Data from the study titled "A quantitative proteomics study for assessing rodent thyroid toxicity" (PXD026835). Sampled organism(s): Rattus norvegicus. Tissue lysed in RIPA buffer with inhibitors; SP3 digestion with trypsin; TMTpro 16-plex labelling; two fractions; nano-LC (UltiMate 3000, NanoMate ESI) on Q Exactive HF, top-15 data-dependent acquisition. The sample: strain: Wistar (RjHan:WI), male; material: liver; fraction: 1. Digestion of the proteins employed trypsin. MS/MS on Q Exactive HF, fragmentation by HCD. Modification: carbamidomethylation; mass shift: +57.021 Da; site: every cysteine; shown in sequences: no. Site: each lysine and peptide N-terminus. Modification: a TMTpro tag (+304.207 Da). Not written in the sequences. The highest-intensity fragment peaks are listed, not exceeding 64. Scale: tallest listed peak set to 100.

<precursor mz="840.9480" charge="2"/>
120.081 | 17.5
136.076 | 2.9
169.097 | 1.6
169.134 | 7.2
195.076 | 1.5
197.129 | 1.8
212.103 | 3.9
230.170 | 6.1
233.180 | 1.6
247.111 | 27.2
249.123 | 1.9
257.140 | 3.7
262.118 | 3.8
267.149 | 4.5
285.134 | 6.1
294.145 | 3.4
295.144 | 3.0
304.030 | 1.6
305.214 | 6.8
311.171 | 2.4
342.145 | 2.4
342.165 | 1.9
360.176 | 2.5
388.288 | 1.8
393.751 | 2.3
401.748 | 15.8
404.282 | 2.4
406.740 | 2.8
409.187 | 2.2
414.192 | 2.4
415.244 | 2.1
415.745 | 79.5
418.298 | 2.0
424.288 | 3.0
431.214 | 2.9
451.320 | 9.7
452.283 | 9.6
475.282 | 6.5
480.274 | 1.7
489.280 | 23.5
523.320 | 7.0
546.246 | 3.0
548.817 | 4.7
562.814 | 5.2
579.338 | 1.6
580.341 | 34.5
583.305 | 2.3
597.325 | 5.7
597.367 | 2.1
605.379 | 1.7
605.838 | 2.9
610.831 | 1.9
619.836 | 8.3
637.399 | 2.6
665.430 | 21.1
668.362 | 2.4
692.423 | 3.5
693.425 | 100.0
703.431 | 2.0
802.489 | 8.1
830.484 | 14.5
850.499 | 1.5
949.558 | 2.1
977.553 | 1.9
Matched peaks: 120.08 imm F, 169.13 internal PV-CO, 197.13 internal PV, 212.10 internal NP, 247.11 y2, 257.14 internal HF-CO, 262.12 internal FN, 267.15 internal FF-CO, 285.13 internal HF, 295.14 internal FF, 305.21 intact tag, 311.17 internal NPV, 409.19 internal FFN, 424.29 a1, 452.28 b1, 480.27 b6-H2O²⁺, 489.28 b6²⁺, 523.32 b2, 546.25 internal HFFN, 562.81 b7²⁺, 580.34 b3, 610.83 b8-H2O²⁺, 619.84 b8²⁺, 665.43 a4, 668.36 b9²⁺, 693.43 b4, 802.49 a5, 830.48 b5, 949.56 a6, 977.55 b6
Best hit: FAGLHFFNPVPM, very high
Mods: only the fixed ones
Calculated mass: 1679.8819 Da
Explained intensity: 64%
Cleavages seen: 10 of 11
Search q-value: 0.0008
Peptide ends: one end was not made by the enzyme